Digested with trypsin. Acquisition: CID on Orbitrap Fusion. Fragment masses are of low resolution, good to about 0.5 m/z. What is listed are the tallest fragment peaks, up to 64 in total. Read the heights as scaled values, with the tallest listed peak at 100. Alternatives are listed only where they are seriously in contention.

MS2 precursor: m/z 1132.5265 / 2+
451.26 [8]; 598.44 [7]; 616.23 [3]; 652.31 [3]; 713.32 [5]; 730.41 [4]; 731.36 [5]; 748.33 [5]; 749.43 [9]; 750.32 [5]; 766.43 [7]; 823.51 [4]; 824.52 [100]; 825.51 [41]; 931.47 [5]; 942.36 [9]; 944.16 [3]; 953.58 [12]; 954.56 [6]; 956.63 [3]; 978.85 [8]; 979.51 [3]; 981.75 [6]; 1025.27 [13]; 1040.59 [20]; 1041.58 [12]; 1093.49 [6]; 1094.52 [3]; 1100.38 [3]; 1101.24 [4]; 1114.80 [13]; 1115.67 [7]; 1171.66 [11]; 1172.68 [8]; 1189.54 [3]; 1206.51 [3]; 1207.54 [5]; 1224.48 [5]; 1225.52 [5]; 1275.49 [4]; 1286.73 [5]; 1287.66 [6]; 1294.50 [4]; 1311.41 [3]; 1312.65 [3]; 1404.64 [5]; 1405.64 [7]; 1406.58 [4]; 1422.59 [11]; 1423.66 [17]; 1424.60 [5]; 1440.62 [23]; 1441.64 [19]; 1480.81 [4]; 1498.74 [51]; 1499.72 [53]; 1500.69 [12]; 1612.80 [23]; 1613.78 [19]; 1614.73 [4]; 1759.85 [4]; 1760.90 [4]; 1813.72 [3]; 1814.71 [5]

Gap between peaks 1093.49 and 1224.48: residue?
With a residue mass of 131.04, methionine (M) matches the gap of 130.99.

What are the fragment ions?
451.26: y1 | 598.44: y2 | 824.52: y4 | 953.58: y5 | 1040.59: y6 | 1171.66: y7 | 1286.73: y8 | 1498.74: y10 | 1612.80: y11 | 1759.85: y12 | 981.75: y14^2+ | 1025.27: y15^2+ | 652.31: b6 | 766.43: b7 | 1093.49: b10 | 1224.48: b11 | 1440.62: b13 | 1813.72: b16 | 1480.81: y10-18 | 748.33: b7-18 | 749.43: b7-17 | 1206.51: b11-18 | 1207.54: b11-17 | 1294.50: b12-17 | 1422.59: b13-18 | 1423.66: b13-17 | 750.32: b7-17 M+1 | 825.51: y4 M+1 | 954.56: y5 M+1 | 1041.58: y6 M+1 | 1094.52: b10 M+1 | 1172.68: y7 M+1 | 1225.52: b11 M+1 | 1424.60: b13-17 M+1 | 1441.64: b13 M+1 | 1499.72: y10 M+1 | 1613.78: y11 M+1 | 1760.90: y12 M+1

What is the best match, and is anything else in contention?
SQSTTFNPDDMSEPEFK(tmtpro)
ID confidence: 0.99

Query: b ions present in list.
b6, b7, b10, b11, b13 and b16.